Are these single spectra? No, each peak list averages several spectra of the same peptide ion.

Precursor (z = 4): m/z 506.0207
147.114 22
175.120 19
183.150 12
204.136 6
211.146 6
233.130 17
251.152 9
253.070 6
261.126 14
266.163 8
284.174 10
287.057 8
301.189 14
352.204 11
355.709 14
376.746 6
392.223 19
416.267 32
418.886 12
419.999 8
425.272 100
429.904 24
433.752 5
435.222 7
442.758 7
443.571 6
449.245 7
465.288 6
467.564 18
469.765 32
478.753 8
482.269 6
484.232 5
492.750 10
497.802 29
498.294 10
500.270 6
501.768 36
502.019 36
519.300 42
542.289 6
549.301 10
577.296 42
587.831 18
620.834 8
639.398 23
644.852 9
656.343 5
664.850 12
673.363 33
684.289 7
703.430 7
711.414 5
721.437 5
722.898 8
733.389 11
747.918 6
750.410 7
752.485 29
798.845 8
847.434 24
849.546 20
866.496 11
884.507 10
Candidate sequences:
1) RMFAAVGNHVVELHRER	firm, 99%
Chemical formula: C87H141N31O23S
Theoretical neutral mass: 2020.0537 Da
Share of listed intensity explained: 42%
Backbone bonds with an ion: 9 of 16
Protein match: Ribosomal small subunit pseudouridine synthase A (rsuA, P0AA43)
Position in protein: 188-204
Marked peaks: y1 (175.120) | y5++ (355.709) | y9+++ (392.223) | b3 (435.222) | y11+++ (449.245) | y7++ (469.765) | y12+++ (482.269) | b9-NH3++ (484.232) | b9++ (492.750) | precursor-NH3++++ (501.768) | precursor-NH3++++ 13C (502.019) | y8++ (519.300) | b10++ (542.289) | a5 (549.301) | b5 (577.296) | y9++ (587.831) | y10++ (644.852) | b12++ (656.343) | y11-NH3++ (664.850) | y11++ (673.363) | y12++ (722.898) | b7 (733.389) | b8 (847.434)

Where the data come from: The sample originates from Escherichia coli. Fragmentation = HCD.